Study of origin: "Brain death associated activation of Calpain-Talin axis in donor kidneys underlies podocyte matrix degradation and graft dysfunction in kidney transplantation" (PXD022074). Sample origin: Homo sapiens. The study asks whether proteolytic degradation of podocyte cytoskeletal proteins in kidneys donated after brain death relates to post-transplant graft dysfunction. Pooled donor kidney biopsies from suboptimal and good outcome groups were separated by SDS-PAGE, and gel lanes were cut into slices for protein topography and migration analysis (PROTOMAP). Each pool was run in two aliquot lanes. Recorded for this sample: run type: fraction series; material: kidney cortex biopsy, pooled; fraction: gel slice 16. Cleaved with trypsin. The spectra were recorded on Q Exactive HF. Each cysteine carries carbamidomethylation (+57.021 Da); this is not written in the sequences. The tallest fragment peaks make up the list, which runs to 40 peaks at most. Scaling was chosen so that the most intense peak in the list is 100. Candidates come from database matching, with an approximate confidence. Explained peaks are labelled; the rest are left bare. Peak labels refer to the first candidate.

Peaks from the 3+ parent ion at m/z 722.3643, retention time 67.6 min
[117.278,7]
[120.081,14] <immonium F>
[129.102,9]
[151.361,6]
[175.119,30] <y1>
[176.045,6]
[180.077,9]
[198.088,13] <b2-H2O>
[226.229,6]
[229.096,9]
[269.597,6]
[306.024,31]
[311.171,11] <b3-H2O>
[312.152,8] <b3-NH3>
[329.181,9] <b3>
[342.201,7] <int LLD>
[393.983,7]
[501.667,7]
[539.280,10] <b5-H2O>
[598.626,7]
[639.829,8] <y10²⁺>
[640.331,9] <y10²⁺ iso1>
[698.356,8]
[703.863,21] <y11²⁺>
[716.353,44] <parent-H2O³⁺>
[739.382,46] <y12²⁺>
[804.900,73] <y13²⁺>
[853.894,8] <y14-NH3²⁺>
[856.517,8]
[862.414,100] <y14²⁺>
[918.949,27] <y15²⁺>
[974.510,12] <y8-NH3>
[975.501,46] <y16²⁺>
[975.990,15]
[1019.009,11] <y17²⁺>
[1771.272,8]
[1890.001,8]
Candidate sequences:
#1 QSLLDMAQTWGEFRVVER 0.99
PTMs: none
Precursor mass error: -1.1 ppm
Matched intensity: 76%
Bonds covered: 9 of 17
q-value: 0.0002
Protein's organism: Homo sapiens
Residues whose order the peaks leave open: T9-E17